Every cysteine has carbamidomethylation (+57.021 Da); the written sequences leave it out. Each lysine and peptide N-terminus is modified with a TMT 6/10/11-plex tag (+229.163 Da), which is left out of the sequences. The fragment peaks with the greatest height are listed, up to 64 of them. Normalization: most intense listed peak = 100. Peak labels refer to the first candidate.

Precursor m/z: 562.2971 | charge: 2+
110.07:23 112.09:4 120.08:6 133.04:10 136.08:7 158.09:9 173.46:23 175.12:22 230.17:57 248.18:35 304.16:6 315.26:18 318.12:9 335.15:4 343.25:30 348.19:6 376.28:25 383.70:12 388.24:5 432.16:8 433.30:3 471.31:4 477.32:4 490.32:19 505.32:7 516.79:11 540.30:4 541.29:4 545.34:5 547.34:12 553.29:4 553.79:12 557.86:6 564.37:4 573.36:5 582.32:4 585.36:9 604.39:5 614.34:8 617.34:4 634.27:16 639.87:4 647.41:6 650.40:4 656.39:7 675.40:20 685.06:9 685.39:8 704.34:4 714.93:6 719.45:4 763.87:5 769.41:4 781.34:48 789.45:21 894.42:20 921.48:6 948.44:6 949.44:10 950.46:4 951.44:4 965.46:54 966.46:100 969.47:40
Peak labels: immonium R-NH3 = 112.09; immonium F = 120.08; immonium C(cam) = 133.04; y1-NH3+ = 158.09; y1+ = 175.12; intact tag = 230.17; a1+ = 315.26; y2-NH3+ = 318.12; y2+ = 335.15; b1+ = 343.25; y3-NH3+ = 432.16; b2+ = 490.32; b3+ = 547.34; p-H2O++ = 553.29; p-NH3++ = 553.79; y5+ = 634.27; a4+ = 647.41; b4+ = 675.40; y6+ = 781.34; b5+ = 789.45
Rank 1: LFGQNCR
How sure: very high
Formula: C45[13C]4H79N14[15N]O13S
Calculated mass: 1122.5807 Da
Mass error: -0.9 ppm
From protein: Signal transducer and activator of transcription 2 (STAT2, P52630)
Position in protein: 524-530
Species: Homo sapiens
Observed mass: 1122.580 Da

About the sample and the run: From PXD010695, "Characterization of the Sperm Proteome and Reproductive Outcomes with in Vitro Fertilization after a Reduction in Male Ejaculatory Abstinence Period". Organism(s): Homo sapiens. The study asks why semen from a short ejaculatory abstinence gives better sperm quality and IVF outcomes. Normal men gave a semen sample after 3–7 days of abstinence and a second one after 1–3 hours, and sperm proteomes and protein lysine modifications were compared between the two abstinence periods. Recorded for this sample: material: sperm from semen; clinical group: normal. Proteins were digested with trypsin. The instrument was Orbitrap Fusion, and the fragmentation method was HCD.